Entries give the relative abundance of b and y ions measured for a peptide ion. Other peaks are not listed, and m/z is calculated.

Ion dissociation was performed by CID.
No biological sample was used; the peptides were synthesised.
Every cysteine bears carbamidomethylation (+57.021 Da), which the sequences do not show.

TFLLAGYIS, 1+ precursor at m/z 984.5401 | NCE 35
[475.292, 1] b4
[510.256, 3] y5
[546.329, 6] b5
[603.350, 6] b6
[623.340, 5] y6
[736.424, 3] y7
[766.413, 71] b7
[879.497, 100] b8

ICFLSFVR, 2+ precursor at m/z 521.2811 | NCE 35
[175.119, 2] y1
[274.187, 35] y2
[421.256, 20] y3
[464.739, 13] y7++
[508.288, 19] y4
[534.274, 4] b4
[621.372, 21] y5
[768.440, 100] y6
[867.443, 2] b7
[928.471, 7] y7

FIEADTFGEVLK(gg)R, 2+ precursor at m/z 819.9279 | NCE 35
[261.160, 12] b2
[390.202, 16] b3
[417.257, 48] y2
[461.239, 12] b4
[481.775, 2] y7++
[530.341, 72] y3
[532.298, 4] y8++
[576.266, 18] b5
[589.812, 4] y9++
[625.330, 10] y10++
[629.409, 100] y4
[677.314, 23] b6
[689.852, 51] y11++
[732.872, 1] b12++
[746.394, 12] y12++
[758.452, 36] y5
[815.473, 9] y6
[824.383, 3] b7
[881.404, 6] b8
[962.542, 95] y7
[1010.447, 15] b9
[1063.589, 73] y8
[1109.515, 16] b10
[1178.616, 61] y9
[1222.599, 11] b11
[1249.654, 47] y10
[1378.696, 33] y11
[1464.737, 20] b12

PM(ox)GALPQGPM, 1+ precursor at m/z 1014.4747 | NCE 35
[304.133, 2] y3
[373.154, 2] b4
[432.191, 1] y4
[486.238, 10] b5
[529.244, 100] y5
[583.291, 2] b6
[642.328, 11] y6
[711.349, 19] b7
[768.371, 16] b8
[770.387, 5] y8
[865.424, 2] b9
[917.422, 2] y9

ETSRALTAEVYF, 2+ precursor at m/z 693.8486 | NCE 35
[231.098, 1] b2
[329.150, 38] y2
[329.680, 7] b6++
[415.722, 2] b8++
[428.218, 8] y3
[474.231, 3] b4
[480.243, 6] b9++
[529.777, 35] b10++
[535.287, 3] y9++
[545.268, 4] b5
[557.261, 18] y4
[578.803, 8] y10++
[611.309, 78] b11++
[628.298, 44] y5
[629.327, 32] y11++
[658.352, 19] b6
[729.345, 9] y6
[759.400, 10] b7
[830.437, 27] b8
[842.429, 2] y7
[913.467, 3] y8
[959.479, 31] b9
[1058.548, 100] b10
[1156.600, 2] y10
[1221.611, 5] b11

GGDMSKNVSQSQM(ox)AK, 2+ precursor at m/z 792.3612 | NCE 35
[230.077, 2] b3
[365.185, 20] y3
[398.187, 4] y7++
[448.150, 3] b5
[493.244, 15] y4
[502.727, 1] b10++
[568.790, 15] y10++
[576.245, 12] b6
[580.276, 90] y5
[610.272, 2] b12++
[612.306, 27] y11++
[677.826, 22] y12++
[683.790, 8] b13++
[690.288, 41] b7
[708.334, 43] y6
[719.308, 6] b14++
[735.340, 100] y13++
[763.851, 9] y14++
[795.367, 9] y7
[876.388, 19] b9
[894.435, 79] y8
[1004.447, 32] b10
[1008.478, 63] y9
[1091.479, 18] b11
[1136.573, 9] y10
[1219.537, 17] b12
[1223.605, 11] y11
[1366.573, 14] b13
[1437.610, 9] b14

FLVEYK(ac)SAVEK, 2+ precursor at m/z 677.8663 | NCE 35
[261.160, 38] b2
[276.155, 20] y2
[360.228, 17] b3
[375.224, 19] y3
[433.735, 4] y7++
[446.261, 19] y4
[489.271, 18] b4
[490.758, 11] b8++
[498.256, 2] y8++
[533.293, 52] y5
[547.790, 41] y9++
[604.332, 4] y10++
[604.814, 4] b10++
[652.334, 14] b5
[703.398, 35] y6
[822.440, 36] b6
[866.462, 59] y7
[909.472, 13] b7
[980.509, 21] b8
[995.504, 100] y8
[1079.577, 45] b9
[1094.573, 83] y9
[1207.657, 6] y10
[1208.620, 21] b10

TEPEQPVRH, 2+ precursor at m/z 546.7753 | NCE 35
[231.098, 3] b2
[312.178, 2] y2
[431.730, 100] y7++
[457.193, 1] b4
[469.241, 1] b8++
[508.299, 11] y4
[585.251, 2] b5
[636.358, 4] y5
[862.453, 12] y7
[937.474, 3] b8